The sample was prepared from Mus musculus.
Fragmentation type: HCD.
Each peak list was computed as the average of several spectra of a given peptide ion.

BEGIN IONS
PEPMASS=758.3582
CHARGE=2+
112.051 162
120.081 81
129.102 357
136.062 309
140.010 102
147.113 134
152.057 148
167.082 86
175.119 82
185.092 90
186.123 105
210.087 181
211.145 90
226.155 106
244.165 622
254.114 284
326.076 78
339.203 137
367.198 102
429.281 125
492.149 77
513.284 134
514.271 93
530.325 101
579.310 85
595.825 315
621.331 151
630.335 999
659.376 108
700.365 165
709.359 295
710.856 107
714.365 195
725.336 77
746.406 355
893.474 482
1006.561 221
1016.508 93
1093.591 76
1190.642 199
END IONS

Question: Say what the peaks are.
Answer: 120.081 = imm. F | 129.102 = y1-H2O | 147.113 = y1 | 167.082 = PS-H2O internal | 185.092 = PS internal | 186.123 = GK internal | 226.155 = y2-H2O | 244.165 = y2 | 326.076 = b3 | 429.281 = y4 | 492.149 = b5-H2O | 595.825 = y11^2 | 630.335 = y12-H3PO4^2 | 659.376 = y6 | 746.406 = y7 | 893.474 = y8 | 1006.561 = y9 | 1093.591 = y10 | 1190.642 = y11

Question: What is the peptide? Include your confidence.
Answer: {"ASS(+79.97)PSLFSTEGKPK": "95%", "AS(+79.97)SPSLFSTEGKPK": "5%"}
Same sequence; the site is what is uncertain.

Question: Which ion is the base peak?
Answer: You are looking at y12-H3PO4^2 at m/z 630.335, which corresponds to the last 12 residues (SPSLFSTEGKPK), charge 2+ after loss of phosphoric acid.

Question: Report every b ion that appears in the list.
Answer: b3.

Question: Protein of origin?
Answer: SH3 domain-containing kinase-binding protein 1 (Sh3kbp1, Q8R550), residues 629 to 642.